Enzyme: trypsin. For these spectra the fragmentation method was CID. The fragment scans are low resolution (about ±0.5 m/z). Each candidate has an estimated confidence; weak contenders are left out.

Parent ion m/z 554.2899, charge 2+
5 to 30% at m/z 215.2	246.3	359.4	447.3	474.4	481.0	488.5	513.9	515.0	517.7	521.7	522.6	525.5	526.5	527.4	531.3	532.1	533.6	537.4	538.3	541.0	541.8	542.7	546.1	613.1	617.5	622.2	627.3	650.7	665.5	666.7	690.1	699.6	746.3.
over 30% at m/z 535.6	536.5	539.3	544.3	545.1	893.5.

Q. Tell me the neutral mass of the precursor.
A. Evaluating 2 × (m/z − 1.00728) gives 1106.565 Da.

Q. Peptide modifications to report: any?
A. No, there is none to report.

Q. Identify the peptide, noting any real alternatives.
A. ITFEEEIAR
Confidence: 99%

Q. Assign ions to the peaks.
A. y2 246.3, y3 359.4, y4 488.5, y5 617.5, y6 746.3, y7 893.5, y7^2+ 447.3, b2 215.2, prec-18^2+ 545.1

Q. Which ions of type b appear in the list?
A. b2.

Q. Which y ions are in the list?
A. y2, y3, y4, y5, y6 and y7.